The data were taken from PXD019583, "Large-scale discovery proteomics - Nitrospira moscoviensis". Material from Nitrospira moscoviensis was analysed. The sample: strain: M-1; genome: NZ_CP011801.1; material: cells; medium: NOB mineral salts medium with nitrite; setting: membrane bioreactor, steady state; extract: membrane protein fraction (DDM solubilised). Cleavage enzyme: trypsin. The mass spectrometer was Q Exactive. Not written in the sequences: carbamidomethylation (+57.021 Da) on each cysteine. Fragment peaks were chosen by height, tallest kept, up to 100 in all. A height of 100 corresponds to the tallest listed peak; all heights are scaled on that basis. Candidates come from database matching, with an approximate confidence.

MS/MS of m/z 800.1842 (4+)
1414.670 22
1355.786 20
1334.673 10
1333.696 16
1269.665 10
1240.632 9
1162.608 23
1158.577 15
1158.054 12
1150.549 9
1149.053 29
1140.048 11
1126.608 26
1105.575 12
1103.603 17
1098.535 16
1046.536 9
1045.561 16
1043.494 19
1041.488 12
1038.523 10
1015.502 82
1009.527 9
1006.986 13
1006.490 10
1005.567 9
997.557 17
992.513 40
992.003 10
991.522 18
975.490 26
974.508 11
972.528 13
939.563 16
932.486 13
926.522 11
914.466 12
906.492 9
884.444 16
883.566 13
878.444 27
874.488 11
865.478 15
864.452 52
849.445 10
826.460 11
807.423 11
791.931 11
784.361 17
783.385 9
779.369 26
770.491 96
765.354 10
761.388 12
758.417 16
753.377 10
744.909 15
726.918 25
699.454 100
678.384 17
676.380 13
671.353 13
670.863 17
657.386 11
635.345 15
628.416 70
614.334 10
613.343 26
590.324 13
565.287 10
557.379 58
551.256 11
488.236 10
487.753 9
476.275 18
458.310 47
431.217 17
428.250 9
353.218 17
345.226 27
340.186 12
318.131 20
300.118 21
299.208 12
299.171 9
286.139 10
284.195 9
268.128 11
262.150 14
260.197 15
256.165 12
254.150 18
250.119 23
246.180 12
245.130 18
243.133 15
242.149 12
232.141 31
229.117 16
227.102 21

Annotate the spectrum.
232.14 = y(2), 345.23 = y(3), 458.31 = y(4), 557.38 = y(5), 628.42 = y(6), 699.45 = y(7), 770.49 = y(8), 992.00 = y(20)++, 318.13 = b(3), 431.22 = b(4), 488.24 = b(5), 939.56 = b(9), 914.47 = b(17)++, 1015.50 = b(19)++, 300.12 = b(3)-H2O, 678.38 = b(13)-H2O++, 1006.49 = b(19)-H2O++, 1006.99 = b(19)-NH3++, 1098.54 = b(21)-H2O++, 1149.05 = b(22)-H2O++, 242.15 = AAV internal, 256.17 = IAA internal, 268.13 = PST-H2O internal, 284.20 = AVI internal, 286.14 = PST internal, 299.21 = LGK internal, 428.25 = ELGK internal

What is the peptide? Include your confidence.
1. STELGKPILYLTGAHDMSDPSTIAAAVILGR (prob. 90%)

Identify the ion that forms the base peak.
The ion observed at m/z 699.454 is y(7). It represents the last 7 residues (AAVILGR), charge 1+.

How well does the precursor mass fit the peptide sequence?
The deviation from the calculated m/z of 800.1773 is +8.6 ppm.